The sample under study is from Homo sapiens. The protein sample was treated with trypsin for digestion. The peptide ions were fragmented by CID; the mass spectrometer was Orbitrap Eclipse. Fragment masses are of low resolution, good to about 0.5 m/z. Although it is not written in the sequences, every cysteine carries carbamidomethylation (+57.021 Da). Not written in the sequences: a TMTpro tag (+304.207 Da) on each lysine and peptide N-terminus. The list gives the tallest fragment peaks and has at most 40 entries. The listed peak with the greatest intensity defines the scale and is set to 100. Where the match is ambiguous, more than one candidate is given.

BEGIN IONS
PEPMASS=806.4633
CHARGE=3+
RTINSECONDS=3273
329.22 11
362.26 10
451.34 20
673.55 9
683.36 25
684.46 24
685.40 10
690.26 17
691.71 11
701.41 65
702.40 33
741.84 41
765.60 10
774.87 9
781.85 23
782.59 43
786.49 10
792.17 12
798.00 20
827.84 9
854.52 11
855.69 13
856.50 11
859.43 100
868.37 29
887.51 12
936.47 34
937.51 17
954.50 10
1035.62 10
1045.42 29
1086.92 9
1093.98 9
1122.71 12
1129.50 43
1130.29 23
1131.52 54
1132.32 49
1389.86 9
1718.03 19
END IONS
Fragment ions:
* 329.22 = y3 +PGR
* 683.36 = y6 +PQE
* 936.47 = y9 +PGV
* 859.43 = y14(2+)
* 362.26 = b1 +G
* 701.41 = b4 +PLE
* 855.69 = b6 +PG
* 741.84 = b9(2+) +PPK
* 868.37 = b12(2+) +PGV
* 1045.42 = b15(2+) +PQE
* 1093.98 = b16(2+) +P
* 1718.03 = b12-17
* 702.40 = b4 iso1
* 937.51 = y9 iso1
Candidate peptides:
#1 GPLEPGPPKPGVPQEPGR (confident, 99%)
Modifications: only the fixed ones
Explained intensity: 48%
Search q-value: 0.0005
Taxon: Homo sapiens